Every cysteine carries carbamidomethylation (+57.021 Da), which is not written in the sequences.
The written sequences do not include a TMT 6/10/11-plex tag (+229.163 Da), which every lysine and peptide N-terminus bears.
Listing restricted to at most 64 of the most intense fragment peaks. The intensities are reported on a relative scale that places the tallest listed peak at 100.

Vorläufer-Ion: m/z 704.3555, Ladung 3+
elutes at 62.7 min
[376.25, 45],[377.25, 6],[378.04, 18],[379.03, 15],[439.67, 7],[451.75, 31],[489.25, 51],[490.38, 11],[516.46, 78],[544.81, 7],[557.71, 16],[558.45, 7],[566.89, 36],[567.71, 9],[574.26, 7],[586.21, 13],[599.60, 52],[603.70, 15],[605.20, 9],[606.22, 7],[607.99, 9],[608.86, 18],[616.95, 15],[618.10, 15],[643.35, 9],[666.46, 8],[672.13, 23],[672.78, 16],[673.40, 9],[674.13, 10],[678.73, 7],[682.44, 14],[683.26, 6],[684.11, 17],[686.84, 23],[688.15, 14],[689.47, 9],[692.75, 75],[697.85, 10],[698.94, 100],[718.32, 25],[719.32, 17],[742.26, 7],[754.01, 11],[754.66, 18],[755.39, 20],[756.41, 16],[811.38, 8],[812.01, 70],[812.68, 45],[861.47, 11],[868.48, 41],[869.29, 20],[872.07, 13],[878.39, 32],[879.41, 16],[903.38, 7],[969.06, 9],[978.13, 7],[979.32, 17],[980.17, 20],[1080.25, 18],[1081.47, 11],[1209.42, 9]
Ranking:
1. DATTHFETTCNDIK, probability 99%
Modifications: only the fixed ones
Mass error: +1.9 ppm
Explained intensity: 44%
Measured neutral mass: 2110.045 Da
Cleavage: one end was not made by the enzyme
Peak labels: b7²⁺ at 516.46, b12²⁺ at 812.01, y2 at 489.25, y1 at 376.25, b13²⁺ at 868.48, b8²⁺ at 566.89, y5 at 878.39, b6²⁺ at 451.75, y4 at 718.32, b5 at 755.39, b5²⁺ at 378.04, b11²⁺ at 754.66, y6 at 979.32, b8-H2O²⁺ at 557.71, y5+i at 879.41, y3-H2O at 586.21, y2+i at 490.38, y8²⁺ at 605.20, y8 at 1209.42, y9²⁺ at 678.73, y5²⁺ at 439.67, y1+i at 377.25

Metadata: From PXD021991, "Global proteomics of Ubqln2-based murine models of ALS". Species in the dataset: Homo sapiens and Mus musculus. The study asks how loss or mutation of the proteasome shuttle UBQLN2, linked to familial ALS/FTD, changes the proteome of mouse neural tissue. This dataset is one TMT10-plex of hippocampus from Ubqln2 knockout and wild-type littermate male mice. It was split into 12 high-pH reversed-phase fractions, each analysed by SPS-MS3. Experimental condition: material: hippocampus; tmt channels: Ubqln2 knockout and wild type littermates mixed; method: TMT10-plex SPS-MS3, Orbitrap Fusion; fraction: 10. Proteins were digested with trypsin. Fragment ions were generated by CID. Expect fragment mass errors of up to 0.5 m/z.